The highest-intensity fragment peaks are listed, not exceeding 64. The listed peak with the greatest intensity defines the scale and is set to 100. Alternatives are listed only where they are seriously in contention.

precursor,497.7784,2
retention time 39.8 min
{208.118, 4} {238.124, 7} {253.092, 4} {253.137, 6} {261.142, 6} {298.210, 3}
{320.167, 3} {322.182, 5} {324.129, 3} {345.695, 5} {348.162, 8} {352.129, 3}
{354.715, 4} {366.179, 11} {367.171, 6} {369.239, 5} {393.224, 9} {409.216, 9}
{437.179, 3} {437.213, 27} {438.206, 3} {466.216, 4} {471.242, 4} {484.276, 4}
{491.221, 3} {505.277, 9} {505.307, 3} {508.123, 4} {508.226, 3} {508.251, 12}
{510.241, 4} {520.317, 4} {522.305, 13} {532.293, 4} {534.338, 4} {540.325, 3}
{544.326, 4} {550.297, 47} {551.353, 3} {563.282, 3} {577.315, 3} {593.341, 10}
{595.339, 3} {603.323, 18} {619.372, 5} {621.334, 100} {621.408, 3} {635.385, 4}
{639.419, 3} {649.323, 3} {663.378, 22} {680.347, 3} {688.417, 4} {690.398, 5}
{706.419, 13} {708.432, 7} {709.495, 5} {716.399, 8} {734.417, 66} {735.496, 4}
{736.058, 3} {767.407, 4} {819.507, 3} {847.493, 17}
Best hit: LDHALALLE
Assignment confidence: very strong
PTMs: none | Calculated monoisotopic mass: 993.5495 Da | Precursor error: -7.3 ppm | Backbone bonds with an ion: 6 of 8 | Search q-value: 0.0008 | Protein: TetR-family transcriptional regulator (CCNA_02691, A0A0H3CAH4) | Protein positions: 212-220 | Organism: Caulobacter vibrioides | Observed mass: 993.542 Da | Order taken from the database: L1-H3
Peak identities:
  253.092 internal DH
  261.142 y2
  298.210 internal LAL
  324.129 internal DHA
  348.162 b3-H2O
  366.179 b3
  393.224 internal HALA
  409.216 a4
  437.213 b4
  522.305 a5
  550.297 b5
  593.341 a6
  603.323 b6-H2O
  621.334 b6
  706.419 a7
  734.417 b7
  819.507 a8
  847.493 b8

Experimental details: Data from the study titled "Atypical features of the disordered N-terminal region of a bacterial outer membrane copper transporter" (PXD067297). Source species: Caulobacter vibrioides NA1000. Sample conditions: strain: NA1000; medium: PYE. Peptides were produced with trypsin as the protease. Spectrometer: timsTOF Pro.